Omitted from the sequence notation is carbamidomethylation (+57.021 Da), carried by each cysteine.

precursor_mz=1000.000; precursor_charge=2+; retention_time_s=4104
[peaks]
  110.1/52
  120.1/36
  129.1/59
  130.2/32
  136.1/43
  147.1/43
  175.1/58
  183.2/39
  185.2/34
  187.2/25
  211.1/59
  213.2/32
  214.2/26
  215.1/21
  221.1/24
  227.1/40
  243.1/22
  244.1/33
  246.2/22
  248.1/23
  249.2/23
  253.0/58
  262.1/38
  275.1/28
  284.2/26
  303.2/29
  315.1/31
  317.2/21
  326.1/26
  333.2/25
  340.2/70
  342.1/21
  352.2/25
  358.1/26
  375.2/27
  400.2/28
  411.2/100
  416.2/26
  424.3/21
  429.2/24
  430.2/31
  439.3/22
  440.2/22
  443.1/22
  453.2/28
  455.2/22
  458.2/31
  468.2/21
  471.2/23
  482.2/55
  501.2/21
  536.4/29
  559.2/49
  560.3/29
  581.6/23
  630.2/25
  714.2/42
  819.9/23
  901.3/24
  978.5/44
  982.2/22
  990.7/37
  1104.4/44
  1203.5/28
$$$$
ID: (+26)-IAEAAWQVNETTENIGAR (probable, 90%)
Mods: an acetaldehyde adduct on the N-terminus | Theoretical neutral mass: 1997.9807 Da
Identified fragments: 175.1 is y1 | 183.2 is a2 | 211.1 is b2 | 246.2 is y2 | 303.2 is y3 | 340.2 is b3 | 411.2 is b4 | 416.2 is y4 | 482.2 is b5 | 1104.4 is y10 | 1203.5 is y11

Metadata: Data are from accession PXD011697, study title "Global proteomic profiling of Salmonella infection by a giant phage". The sample originates from Salmonella phage SPN3US. Sample conditions: material: cells; medium: M9CA medium with glucose. Enzyme used for proteolysis: trypsin. Note that the instrument was Orbitrap Fusion Lumos. Fragment tolerance: 0.5 m/z.